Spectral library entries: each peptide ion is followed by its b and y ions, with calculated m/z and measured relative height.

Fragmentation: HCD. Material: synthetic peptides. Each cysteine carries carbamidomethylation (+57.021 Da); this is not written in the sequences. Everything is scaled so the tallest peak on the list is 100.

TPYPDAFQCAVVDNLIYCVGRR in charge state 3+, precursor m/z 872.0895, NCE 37
175.119|71 <y1>
199.108|100 <b2>
362.171|19 <b3>
459.224|17 <b4>
575.811|81 <y9²⁺>
732.393|27 <y12²⁺>
810.404|16 <y6>
847.927|35 <y14²⁺>
911.956|15 <y15²⁺>
985.490|29 <y16²⁺>
1021.009|80 <y17²⁺>
1078.522|37 <y18²⁺>
1127.049|58 <y19²⁺>
1150.615|25 <y9>
1208.580|27 <y20²⁺>

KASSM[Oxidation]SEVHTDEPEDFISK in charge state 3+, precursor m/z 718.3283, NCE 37
147.113|38 <y1>
200.139|17 <b2>
234.145|100 <y2>
347.229|21 <y3>
487.224|5 <b9²⁺>
494.297|21 <y4>
595.261|17 <b11²⁺>
609.324|12 <y5>
659.302|4 <y11²⁺>
659.783|26 <b12²⁺>
737.313|12 <b7>
772.830|5 <b14²⁺>
773.357|4 <y13²⁺>
830.344|34 <b15²⁺>
835.420|30 <y7>
836.382|25 <b8>
890.391|4 <y15²⁺>
964.462|12 <y8>
1079.489|12 <y9>
1180.537|18 <y10>
1189.515|5 <b11>
1317.596|14 <y11>
1318.558|6 <b12>

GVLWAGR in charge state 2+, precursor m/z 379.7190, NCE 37
157.097|23 <b2>
175.119|40 <y1>
232.140|14 <y2>
245.132|1 <y4²⁺>
270.181|1 <b3>
303.178|79 <y3>
456.261|1 <b4>
489.257|100 <y4>
584.319|1 <b6>
602.341|42 <y5>

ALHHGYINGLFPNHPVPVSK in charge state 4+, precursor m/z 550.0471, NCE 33
147.113|75 <y1>
185.128|21 <b2>
234.145|57 <y2>
322.187|17 <b3>
340.169|29 <b6²⁺>
382.227|16 <y7²⁺>
396.711|9 <b7²⁺>
430.266|93 <y4>
453.733|10 <b8²⁺>
459.246|8 <b4>
482.243|26 <b9²⁺>
487.775|62 <y9²⁺>
516.268|51 <b5>
561.307|54 <y15³⁺>
561.309|54 <y10²⁺>
626.387|68 <y6>
679.331|100 <b6>
792.415|18 <b7>
963.480|27 <b9>
974.542|45 <y9>
1121.610|8 <y10>

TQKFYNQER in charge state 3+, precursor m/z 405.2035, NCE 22
175.119|6 <y1>
216.614|4 <y3²⁺>
230.114|18 <b2>
273.635|4 <y4²⁺>
304.162|19 <y2>
334.674|2 <b5²⁺>
355.167|2 <y5²⁺>
358.208|1 <b3>
391.695|4 <b6²⁺>
428.701|2 <y6²⁺>
432.220|38 <y3>
455.725|1 <b7²⁺>
492.749|100 <y7²⁺>
505.277|4 <b4>
546.263|23 <y4>
556.778|36 <y8²⁺>
668.340|4 <b5>
709.326|9 <y5>
782.383|2 <b6>
856.395|14 <y6>

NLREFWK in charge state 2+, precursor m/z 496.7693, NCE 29
147.113|74 <y1>
228.134|4 <b2>
330.677|1 <b5²⁺>
333.192|25 <y2>
384.235|7 <b3>
423.716|7 <b6²⁺>
439.748|8 <y6²⁺>
480.261|12 <y3>
513.278|24 <b4>
609.303|5 <y4>
660.346|97 <b5>
765.404|15 <y5>
846.426|100 <b6>
878.488|4 <y6>

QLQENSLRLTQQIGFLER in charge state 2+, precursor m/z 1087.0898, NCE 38
175.119|100 <y1>
242.150|21 <b2>
304.162|12 <y2>
370.208|16 <b3>
621.336|33 <y5>
737.430|17 <y12²⁺>
837.968|39 <y14²⁺>
862.478|16 <y7>
969.511|14 <b8>
990.537|16 <y8>
1091.584|34 <y9>
1204.668|47 <y10>

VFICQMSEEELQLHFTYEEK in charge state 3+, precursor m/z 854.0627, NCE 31
147.113|23 <y1>
247.144|100 <b2>
276.155|25 <y2>
360.228|11 <b3>
405.198|7 <y3>
568.261|6 <y4>
669.309|30 <y5>
718.856|6 <y11²⁺>
783.378|7 <y12²⁺>
816.377|31 <y6>
891.415|23 <y14²⁺>
953.436|41 <y7>
956.935|30 <y15²⁺>
1066.520|22 <y8>
1100.980|22 <y17²⁺>
1157.522|9 <y18²⁺>
1194.579|17 <y9>
1307.663|7 <y10>
1436.706|8 <y11>